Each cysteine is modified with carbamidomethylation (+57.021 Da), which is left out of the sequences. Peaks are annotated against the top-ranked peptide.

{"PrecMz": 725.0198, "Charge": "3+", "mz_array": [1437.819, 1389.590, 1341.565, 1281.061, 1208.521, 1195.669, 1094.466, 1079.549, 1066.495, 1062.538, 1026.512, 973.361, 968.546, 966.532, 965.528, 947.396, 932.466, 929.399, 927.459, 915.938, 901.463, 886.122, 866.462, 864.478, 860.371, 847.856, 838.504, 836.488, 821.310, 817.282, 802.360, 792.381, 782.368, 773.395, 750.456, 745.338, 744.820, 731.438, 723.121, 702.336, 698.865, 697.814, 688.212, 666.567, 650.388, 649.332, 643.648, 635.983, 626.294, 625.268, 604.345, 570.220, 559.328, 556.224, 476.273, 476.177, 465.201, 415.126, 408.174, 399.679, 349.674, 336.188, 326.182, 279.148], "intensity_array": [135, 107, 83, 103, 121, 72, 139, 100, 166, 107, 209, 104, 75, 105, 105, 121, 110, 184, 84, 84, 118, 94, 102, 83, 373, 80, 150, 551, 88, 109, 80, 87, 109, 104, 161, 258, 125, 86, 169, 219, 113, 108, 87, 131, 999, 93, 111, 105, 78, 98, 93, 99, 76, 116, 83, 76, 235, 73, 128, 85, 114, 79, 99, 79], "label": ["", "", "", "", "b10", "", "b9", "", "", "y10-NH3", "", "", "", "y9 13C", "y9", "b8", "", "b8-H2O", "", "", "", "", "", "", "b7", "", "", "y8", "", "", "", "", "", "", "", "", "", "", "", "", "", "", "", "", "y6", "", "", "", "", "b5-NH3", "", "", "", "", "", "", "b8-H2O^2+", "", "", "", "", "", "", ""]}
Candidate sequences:
1) NIHYNMSSFNESVGLGYLK [very likely]
Elemental formula: C97H145N25O30S
Mass error: +3.0 ppm
Matched intensity: 36%
Bond coverage: 6 of 18
Protein match: 1-phosphatidylinositol 4,5-bisphosphate phosphodiesterase (Plcb4, Q91UZ1)
Residues: 587-605
Observed mass: 2172.038 Da
Residues whose order the peaks leave open: N1-S7, S12-V13, G14-K19

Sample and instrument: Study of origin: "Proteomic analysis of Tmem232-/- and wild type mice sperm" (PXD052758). The sample analysed here came from Mus musculus. Digestion of the proteins employed trypsin. MS used: timsTOF Pro. These are deconvoluted peaks, so an ion of higher charge, the precursor included, can appear at its 1+ m/z.